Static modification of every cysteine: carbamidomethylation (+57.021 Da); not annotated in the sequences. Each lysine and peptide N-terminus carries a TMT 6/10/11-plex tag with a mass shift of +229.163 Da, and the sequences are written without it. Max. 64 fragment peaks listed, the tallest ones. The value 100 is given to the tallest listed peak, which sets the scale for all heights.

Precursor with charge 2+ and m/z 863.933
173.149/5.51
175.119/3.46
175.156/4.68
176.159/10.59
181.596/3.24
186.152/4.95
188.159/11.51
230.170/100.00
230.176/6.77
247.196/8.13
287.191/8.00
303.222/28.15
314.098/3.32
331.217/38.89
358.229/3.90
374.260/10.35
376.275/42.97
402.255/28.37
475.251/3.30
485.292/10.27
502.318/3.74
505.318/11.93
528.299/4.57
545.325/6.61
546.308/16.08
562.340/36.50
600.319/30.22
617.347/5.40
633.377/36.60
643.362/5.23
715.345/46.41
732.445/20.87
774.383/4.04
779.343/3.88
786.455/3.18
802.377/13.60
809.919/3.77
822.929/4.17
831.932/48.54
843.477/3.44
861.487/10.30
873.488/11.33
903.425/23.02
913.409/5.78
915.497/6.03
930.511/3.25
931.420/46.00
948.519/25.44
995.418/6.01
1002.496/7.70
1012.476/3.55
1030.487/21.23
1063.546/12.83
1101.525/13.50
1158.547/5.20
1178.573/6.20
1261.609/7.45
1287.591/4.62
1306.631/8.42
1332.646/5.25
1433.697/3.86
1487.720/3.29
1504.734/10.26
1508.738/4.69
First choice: TAM(+15.99)DDSEVAGEK (near certain)
Mods: oxidation on M3 | Calculated mass: 1725.8497 Da | Explained intensity: 75% | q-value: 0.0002 | Neutral mass: 1725.851 Da | Stretches of unproven order: none
What each peak is:
173.149/5.51 <none>
175.119/3.46 <none>
175.156/4.68 <none>
176.159/10.59 <none>
181.596/3.24 <none>
186.152/4.95 <none>
188.159/11.51 <none>
230.170/100.00 <cleaved tag>
230.176/6.77 <none>
247.196/8.13 <none>
287.191/8.00 <none>
303.222/28.15 <a1>
314.098/3.32 <none>
331.217/38.89 <b1>
358.229/3.90 <none>
374.260/10.35 <a2>
376.275/42.97 <y1>
402.255/28.37 <b2>
475.251/3.30 <none>
485.292/10.27 <b3-CH4SO>
502.318/3.74 <none>
505.318/11.93 <y2>
528.299/4.57 <none>
545.325/6.61 <none>
546.308/16.08 <none>
562.340/36.50 <y3>
600.319/30.22 <b4-CH4SO>
617.347/5.40 <none>
633.377/36.60 <y4>
643.362/5.23 <none>
715.345/46.41 <b5-CH4SO>
732.445/20.87 <y5>
774.383/4.04 <none>
779.343/3.88 <b5>
786.455/3.18 <none>
802.377/13.60 <b6-CH4SO>
809.919/3.77 <none>
822.929/4.17 <none>
831.932/48.54 <p-CH4SO++>
843.477/3.44 <y6-H2O>
861.487/10.30 <y6>
873.488/11.33 <none>
903.425/23.02 <none>
913.409/5.78 <none>
915.497/6.03 <none>
930.511/3.25 <y7-H2O>
931.420/46.00 <b7-CH4SO>
948.519/25.44 <y7>
995.418/6.01 <b7>
1002.496/7.70 <none>
1012.476/3.55 <none>
1030.487/21.23 <b8-CH4SO>
1063.546/12.83 <y8>
1101.525/13.50 <b9-CH4SO>
1158.547/5.20 <b10-CH4SO>
1178.573/6.20 <y9>
1261.609/7.45 <y10-CH4SO>
1287.591/4.62 <b11-CH4SO>
1306.631/8.42 <none>
1332.646/5.25 <y11-CH4SO>
1433.697/3.86 <none>
1487.720/3.29 <none>
1504.734/10.26 <none>
1508.738/4.69 <none>

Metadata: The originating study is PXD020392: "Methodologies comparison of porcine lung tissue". Source organism: Sus scrofa domesticus. Enzyme: trypsin. MS2 spectra: HCD, acquired on Orbitrap Fusion Lumos.